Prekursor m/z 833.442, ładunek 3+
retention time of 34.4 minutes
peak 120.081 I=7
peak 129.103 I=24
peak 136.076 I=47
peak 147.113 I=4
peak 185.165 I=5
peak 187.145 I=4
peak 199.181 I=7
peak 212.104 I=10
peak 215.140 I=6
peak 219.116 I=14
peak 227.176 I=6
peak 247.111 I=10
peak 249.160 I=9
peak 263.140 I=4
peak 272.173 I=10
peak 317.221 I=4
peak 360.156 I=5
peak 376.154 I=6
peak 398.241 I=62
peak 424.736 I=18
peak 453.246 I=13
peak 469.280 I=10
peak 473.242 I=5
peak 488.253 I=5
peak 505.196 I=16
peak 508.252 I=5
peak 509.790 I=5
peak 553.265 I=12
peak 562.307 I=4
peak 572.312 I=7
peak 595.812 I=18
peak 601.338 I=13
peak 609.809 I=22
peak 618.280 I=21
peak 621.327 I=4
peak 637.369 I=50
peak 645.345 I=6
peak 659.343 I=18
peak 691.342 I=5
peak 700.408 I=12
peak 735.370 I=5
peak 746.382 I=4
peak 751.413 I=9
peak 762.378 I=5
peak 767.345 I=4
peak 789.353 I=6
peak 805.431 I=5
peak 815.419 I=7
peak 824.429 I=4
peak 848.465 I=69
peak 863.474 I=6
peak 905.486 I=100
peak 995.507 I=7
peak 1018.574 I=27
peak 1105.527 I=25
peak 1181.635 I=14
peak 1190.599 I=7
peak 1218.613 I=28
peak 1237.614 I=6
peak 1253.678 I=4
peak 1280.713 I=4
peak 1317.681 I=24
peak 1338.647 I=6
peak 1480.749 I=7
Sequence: M[+15.9949]VEEIKPDFIVYIGPNPAAPGPK (very strong, 99%)
Calculated monoisotopic mass: 2497.2927 Da | Protein: F420-dependent methylenetetrahydromethanopterin dehydrogenase (mtd, Q6M099) | Location: 55-77 | Species: Methanococcus maripaludis
Peaks accounted for:
120.081,immonium F
129.103,y1-H2O
136.076,immonium Y
147.113,y1
212.104,int(PN)
219.116,a2
247.111,b2
263.140,int(VY)
360.156,int(PDF)
376.154,b3
398.241,y4
424.736,y9^2+
453.246,y10^2+
469.280,y5
473.242,int(PDFI)
488.253,int(KPDF)
505.196,b4
509.790,y11^2+
553.265,b9^2+
572.312,int(PDFIV)
609.809,b10^2+
618.280,b5
637.369,y7
659.343,b11^2+
735.370,int(PDFIVY)
746.382,b6
751.413,y8
848.465,y9
905.486,y10
1018.574,y11
1105.527,b9
1181.635,y12
1218.613,b10
1253.678,b11-CH4SO
1280.713,y13
1317.681,b11
1480.749,b12

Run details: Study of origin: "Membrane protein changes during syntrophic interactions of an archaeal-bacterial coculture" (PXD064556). The study's record names Nitratidesulfovibrio vulgaris str. Hildenborough and Methanococcus maripaludis S2. Recorded for this sample: treatment: monoculture; material: whole cells; medium: CCMA medium, anaerobic, 37 °C; time: stationary phase. Proteolytic enzyme: trypsin. The instrument was Orbitrap Exploris 480, and the fragmentation method was HCD.